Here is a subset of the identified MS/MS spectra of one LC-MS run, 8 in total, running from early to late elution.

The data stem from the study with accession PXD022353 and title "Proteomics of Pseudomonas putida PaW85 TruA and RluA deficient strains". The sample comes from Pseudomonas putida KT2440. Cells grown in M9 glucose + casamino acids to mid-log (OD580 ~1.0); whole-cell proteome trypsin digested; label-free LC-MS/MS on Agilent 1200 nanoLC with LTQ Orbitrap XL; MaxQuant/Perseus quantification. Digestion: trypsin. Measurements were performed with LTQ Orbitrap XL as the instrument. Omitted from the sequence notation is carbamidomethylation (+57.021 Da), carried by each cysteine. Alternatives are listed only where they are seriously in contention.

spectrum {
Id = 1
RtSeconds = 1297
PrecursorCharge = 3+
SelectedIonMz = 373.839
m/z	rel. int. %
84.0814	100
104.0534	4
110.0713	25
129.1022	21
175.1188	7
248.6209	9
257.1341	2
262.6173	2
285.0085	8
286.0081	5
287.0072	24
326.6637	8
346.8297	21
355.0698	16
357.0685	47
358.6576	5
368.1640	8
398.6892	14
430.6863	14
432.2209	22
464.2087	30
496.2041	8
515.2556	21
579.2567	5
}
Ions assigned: y(1) 175.1188 | y(4) 432.2209 | y(5) 579.2567 | y(6)(2+) 358.6576 | y(8)(2+) 430.6863 | y(9)(2+) 496.2041 | y(5)-CH4SO 515.2556 | y(6)-CH4SO(2+) 326.6637 | y(8)-CH4SO(2+) 398.6892 | y(9)-CH4SO(2+) 464.2087 | b(5)-NH3(2+) 262.6173 | prec-NH3(3+) 368.1640 | Imm-K-NH3 84.0814 | Imm-M 104.0534 | Imm-H 110.0713
Peptide call: KMSGHM(ox)GAER (confidence 0.99)
Source protein: Large ribosomal subunit protein uL3 (rplC, Q88QN5)

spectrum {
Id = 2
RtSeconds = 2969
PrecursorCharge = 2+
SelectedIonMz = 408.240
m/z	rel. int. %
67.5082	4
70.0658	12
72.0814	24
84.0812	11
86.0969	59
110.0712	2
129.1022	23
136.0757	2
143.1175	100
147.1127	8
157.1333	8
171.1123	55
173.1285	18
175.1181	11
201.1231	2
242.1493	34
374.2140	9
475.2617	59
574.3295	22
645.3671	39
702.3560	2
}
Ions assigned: y(1) 175.1181 | y(4) 374.2140 | y(5) 475.2617 | y(6) 574.3295 | y(7) 645.3671 | b(2) 171.1123 | b(3) 242.1493 | a(2) 143.1175 | int VT-CO 173.1285 | int VT 201.1231 | Imm-V 72.0814 | Imm-L/I 86.0969
Peptide call: GIAVTAAGR (confidence 0.99)
Source protein: Enzyme (PP_4315, Q88EY5)

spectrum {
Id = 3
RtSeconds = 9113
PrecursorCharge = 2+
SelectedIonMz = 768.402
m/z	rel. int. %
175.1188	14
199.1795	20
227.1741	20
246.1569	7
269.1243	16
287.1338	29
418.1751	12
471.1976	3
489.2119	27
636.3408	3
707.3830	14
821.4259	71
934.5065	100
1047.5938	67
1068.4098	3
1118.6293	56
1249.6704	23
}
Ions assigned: y(1) 175.1188 | y(2) 246.1569 | y(5) 636.3408 | y(6) 707.3830 | y(7) 821.4259 | y(8) 934.5065 | y(9) 1047.5938 | y(10) 1118.6293 | y(11) 1249.6704 | b(3) 287.1338 | b(4) 418.1751 | b(5) 489.2119 | b(3)-H2O 269.1243 | b(5)-H2O 471.1976 | int IL-CO 199.1795 | int IL 227.1741
Peptide call: ASQMAILNANYIAR (confidence 0.99)
Source protein: Glycine dehydrogenase (decarboxylating) 1 (gcvP1, Q88P65)

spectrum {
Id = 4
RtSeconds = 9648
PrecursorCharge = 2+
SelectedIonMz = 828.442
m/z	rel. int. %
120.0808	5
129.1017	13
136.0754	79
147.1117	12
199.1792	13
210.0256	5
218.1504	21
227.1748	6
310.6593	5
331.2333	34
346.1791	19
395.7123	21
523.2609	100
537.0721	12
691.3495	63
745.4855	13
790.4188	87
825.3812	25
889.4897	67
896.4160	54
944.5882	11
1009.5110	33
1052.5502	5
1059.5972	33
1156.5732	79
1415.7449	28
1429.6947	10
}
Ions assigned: y(7) 825.3812 | y(8) 896.4160 | y(9) 1009.5110 | y(10) 1156.5732 | y(13) 1429.6947 | b(2) 227.1748 | a(2) 199.1792 | Imm-F 120.0808 | Imm-Y 136.0754
Peptide call: LLSSVFIASQNYGTR (confidence 0.90)
Source protein: NRDE family protein (PP_5144, Q88CN6)

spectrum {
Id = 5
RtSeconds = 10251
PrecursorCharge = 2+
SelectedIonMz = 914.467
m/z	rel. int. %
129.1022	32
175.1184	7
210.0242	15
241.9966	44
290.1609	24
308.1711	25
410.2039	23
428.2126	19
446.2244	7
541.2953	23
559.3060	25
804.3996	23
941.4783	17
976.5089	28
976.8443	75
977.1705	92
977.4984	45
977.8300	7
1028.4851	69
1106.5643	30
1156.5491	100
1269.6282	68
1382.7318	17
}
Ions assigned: y(1) 175.1184 | y(6) 804.3996 | y(8) 1028.4851 | y(9) 1156.5491 | y(10) 1269.6282 | y(11) 1382.7318 | b(5) 446.2244 | b(6) 559.3060 | b(5)-H2O 428.2126 | b(6)-H2O 541.2953
Peptide call: SSLSALIQSHSQWVER (confidence 0.90)
Source protein: histidine kinase (PP_0769, Q88PS9)

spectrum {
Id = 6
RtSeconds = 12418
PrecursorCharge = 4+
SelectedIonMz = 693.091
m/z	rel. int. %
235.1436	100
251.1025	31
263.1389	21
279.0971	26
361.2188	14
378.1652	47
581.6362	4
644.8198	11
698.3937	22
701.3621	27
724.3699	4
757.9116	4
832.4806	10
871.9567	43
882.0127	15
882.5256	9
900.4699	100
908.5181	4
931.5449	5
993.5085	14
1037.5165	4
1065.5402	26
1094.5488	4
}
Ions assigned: y(3) 361.2188 | y(8) 900.4699 | y(10) 1094.5488 | y(12)(2+) 644.8198 | y(13)(2+) 701.3621 | y(14)(2+) 757.9116 | y(16)(2+) 871.9567 | y(16)(3+) 581.6362 | y(18)(2+) 993.5085 | y(20)(2+) 1065.5402 | b(2) 263.1389 | b(3) 378.1652 | a(2) 235.1436 | int DY-CO 251.1025 | int DY 279.0971
Peptide call: YVDYVGSWGPMILGHGHPDVLDSVR (confidence 0.90)
Source protein: Glutamate-1-semialdehyde 2,1-aminomutase (hemL, Q88DP0)

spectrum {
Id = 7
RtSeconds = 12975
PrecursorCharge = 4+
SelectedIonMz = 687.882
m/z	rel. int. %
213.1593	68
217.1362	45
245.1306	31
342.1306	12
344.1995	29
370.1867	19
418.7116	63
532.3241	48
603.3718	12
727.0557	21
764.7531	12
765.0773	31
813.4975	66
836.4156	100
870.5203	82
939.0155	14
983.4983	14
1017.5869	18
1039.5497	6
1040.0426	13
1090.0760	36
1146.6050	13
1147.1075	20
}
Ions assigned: y(6)(2+) 370.1867 | y(7) 836.4156 | y(7)(2+) 418.7116 | y(8) 983.4983 | y(16)(2+) 939.0155 | y(18)(2+) 1039.5497 | y(19)(2+) 1090.0760 | y(19)(3+) 727.0557 | y(20)(2+) 1146.6050 | y(20)(3+) 764.7531 | b(2) 213.1593 | b(3) 344.1995 | int ML-CO 217.1362 | int ML 245.1306 | y(18)(2+) iso1 1040.0426 | y(20)(2+) iso1 1147.1075
Peptide call: LVMLLTNSPSIRDVILFPHMRPQA (confidence 0.90)
Source protein: Lysine--tRNA ligase (lysS, Q88MS3)

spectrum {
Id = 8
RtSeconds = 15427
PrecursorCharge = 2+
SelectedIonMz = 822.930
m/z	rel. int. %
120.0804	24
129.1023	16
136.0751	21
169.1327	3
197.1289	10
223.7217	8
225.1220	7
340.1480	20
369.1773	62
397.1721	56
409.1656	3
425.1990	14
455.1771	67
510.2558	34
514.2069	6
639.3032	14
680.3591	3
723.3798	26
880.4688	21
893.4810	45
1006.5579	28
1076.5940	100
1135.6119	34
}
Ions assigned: y(7) 723.3798 | y(9) 893.4810 | y(11) 1135.6119 | b(4) 397.1721 | b(5) 510.2558 | b(6) 639.3032 | a(4) 369.1773 | Imm-F 120.0804
Peptide call: (pyro)-QGDIIELGITATAFGR (confidence 0.90)
Source protein: Long-chain acyl-CoA thioester hydrolase family protein (PP_4975, Q88D52)